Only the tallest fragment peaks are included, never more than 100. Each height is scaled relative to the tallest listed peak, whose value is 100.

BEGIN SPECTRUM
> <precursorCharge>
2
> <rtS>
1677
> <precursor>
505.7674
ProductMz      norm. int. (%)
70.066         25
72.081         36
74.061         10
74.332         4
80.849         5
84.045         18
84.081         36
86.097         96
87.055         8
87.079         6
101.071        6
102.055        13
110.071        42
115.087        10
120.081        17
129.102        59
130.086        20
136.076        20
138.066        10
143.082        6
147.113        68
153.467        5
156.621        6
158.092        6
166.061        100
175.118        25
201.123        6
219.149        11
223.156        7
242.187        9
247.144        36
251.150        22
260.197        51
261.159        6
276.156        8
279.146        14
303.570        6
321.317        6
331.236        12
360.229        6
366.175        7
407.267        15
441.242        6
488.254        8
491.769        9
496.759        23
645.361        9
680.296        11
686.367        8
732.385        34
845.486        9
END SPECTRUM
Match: (fo)-HISANEALK (prob. 0.90)
Modifications: formylation on the N-terminus
Monoisotopic mass: 1009.5193 Da
Backbone bonds with an ion: 6 of 8
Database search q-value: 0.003
Protein match: Peroxisomal bifunctional enzyme (EHHADH, A0AAA9SND8)
Protein positions: 157-165
Species: Bos taurus
Precursor neutral mass: 1009.520 Da
Order not fixed by the main ion series: A4-E6
Marked peaks: b1 (166.061), Imm-L/I (86.097), y1 (147.113), y1-H2O (129.102), y2 (260.197), Imm-H (110.071), Imm-K-NH3 (84.081), y7 (732.385), p-H2O++ (496.759), a2 (251.150), y1-NH3 (130.086), Imm-E-H2O (84.045), b2 (279.146), Imm-E (102.055), y3 (331.236), b6 (680.296), a1 (138.066), y6 (645.361), y8 (845.486), y2-H2O (242.187), Imm-N (87.055), b3 (366.175), internal IS (201.123)

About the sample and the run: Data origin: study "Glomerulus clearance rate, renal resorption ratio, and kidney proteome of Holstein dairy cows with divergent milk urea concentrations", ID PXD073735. The analysed material came from Bos taurus. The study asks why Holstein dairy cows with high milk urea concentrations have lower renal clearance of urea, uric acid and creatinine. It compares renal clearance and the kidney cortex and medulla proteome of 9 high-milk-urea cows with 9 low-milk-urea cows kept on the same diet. Sample conditions: strain: German Holstein; material: kidney cortex and medulla; medium: total mixed ration, 15% crude protein. For digestion, trypsin was used. The mass spectrometer was Q Exactive HF.